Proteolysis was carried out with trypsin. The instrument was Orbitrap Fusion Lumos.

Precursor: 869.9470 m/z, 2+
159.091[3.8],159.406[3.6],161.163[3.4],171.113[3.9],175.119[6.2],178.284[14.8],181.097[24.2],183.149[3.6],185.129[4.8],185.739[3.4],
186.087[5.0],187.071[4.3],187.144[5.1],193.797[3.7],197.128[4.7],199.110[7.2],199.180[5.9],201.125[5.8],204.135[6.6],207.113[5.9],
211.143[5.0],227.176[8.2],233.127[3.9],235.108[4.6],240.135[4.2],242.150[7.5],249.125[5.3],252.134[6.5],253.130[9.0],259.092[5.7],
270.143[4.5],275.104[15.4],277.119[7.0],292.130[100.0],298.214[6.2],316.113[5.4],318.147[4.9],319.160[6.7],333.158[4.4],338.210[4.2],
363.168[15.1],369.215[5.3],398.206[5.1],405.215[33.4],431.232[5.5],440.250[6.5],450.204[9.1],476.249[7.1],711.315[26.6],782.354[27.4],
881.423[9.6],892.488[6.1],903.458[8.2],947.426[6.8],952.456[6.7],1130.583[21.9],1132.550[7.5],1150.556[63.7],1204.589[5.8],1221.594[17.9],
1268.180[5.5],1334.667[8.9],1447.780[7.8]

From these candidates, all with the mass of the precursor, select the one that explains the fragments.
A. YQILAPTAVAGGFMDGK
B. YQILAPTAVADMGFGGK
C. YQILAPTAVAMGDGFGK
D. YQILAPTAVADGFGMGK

A, namely YQILAPTAVAGGFMDGK. Count the b and y ions that match: 13 for A, 11 for B, 11 for C and 11 for D.

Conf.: high
Labelled peaks:
* 171.113 = internal AV
* 181.097 = internal PT-H2O
* 185.129 = internal LA
* 186.087 = internal AGG
* 199.110 = internal PT
* 199.180 = internal IL-CO
* 204.135 = y2
* 227.176 = internal IL
* 242.150 = internal QI
* 275.104 = b2-NH3
* 292.130 = b2
* 298.214 = internal ILA
* 319.160 = y3
* 333.158 = internal AGGF
* 369.215 = internal PTAV
* 405.215 = b3
* 440.250 = internal PTAVA
* 450.204 = y4
* 711.315 = y7
* 782.354 = y8
* 881.423 = y9
* 952.456 = y10
* 1132.550 = y12-H2O
* 1150.556 = y12
* 1221.594 = y13
* 1334.667 = y14
* 1447.780 = y15